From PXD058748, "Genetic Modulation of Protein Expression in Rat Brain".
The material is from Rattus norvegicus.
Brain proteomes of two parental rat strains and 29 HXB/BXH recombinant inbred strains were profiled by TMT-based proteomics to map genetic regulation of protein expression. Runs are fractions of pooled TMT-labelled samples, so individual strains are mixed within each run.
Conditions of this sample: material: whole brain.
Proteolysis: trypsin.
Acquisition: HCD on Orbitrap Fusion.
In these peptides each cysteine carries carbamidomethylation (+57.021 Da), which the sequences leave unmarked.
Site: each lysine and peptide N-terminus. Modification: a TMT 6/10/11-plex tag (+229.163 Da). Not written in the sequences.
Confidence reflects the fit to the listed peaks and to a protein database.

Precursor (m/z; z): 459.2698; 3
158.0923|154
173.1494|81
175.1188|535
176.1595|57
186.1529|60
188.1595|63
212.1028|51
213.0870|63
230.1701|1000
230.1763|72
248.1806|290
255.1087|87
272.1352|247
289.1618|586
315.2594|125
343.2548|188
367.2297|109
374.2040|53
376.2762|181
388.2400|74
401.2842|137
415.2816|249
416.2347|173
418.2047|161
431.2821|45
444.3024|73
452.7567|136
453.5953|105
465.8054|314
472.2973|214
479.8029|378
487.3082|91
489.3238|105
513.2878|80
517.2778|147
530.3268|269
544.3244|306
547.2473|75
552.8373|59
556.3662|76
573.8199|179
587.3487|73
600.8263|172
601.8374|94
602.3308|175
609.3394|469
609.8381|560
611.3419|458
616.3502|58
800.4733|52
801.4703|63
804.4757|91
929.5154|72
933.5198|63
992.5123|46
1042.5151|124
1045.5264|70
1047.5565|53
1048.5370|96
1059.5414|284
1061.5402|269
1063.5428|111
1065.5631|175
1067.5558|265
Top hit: LEKEENR 0.99
Modified residues: only the fixed ones; Molecular formula: C53[13C]8H104N14[15N]2O19; Precursor error: +0.2 ppm; Intensity explained: 42%; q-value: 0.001; Measured neutral mass: 1374.788 Da; Residues whose order the peaks leave open: none
Marked peaks:
175.1188 y1
289.1618 y2
418.2047 y3
547.2473 y4
452.7567 y5++
517.2778 y6++
343.2548 b1
472.2973 b2
415.2816 b3++
479.8029 b4++
544.3244 b5++
158.0923 y1-NH3
272.1352 y2-NH3
315.2594 a1
444.3024 a2
453.5953 parent-NH3+++
616.3502 internal EKE
230.1701 whole tag